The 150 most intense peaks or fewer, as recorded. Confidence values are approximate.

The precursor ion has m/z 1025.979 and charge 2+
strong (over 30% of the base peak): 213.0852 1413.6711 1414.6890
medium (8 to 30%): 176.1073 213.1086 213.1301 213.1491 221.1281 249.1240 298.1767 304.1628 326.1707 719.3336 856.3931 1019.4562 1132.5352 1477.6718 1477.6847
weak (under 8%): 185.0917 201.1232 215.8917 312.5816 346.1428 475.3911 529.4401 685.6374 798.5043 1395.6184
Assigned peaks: [(1413.6711, "y12-64"), (1477.6718, "y12"), (1019.4562, "y8"), (856.3931, "y7"), (326.1707, "int(PDI)"), (719.3336, "y6"), (1132.5352, "y9"), (249.1240, "b2"), (221.1281, "a2"), (304.1628, "y2"), (346.1428, "int(PTM(+15.99))")]
Proposed peptide: FTPDIPTM(+15.99)LYHGTQEER (very likely, 90%)
Elemental formula: C90H135N23O30S
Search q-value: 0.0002
From protein: Lymphoid-specific helicase (HELLS, Q9NRZ9)
Protein positions: 293-309
Order taken from the database: F1-T2, P3-I5, P6-M8, G12-E15, E16-R17

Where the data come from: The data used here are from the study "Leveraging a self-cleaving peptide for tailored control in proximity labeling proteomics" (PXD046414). The specimen is from Homo sapiens. Experimental condition: material: cells; extract: streptavidin pull-down of biotinylated proteins. Digestion was done with trypsin. Analysis was carried out on Q Exactive HF. Fragment peaks have been charge-reduced to 1+ wherever their charge could be determined.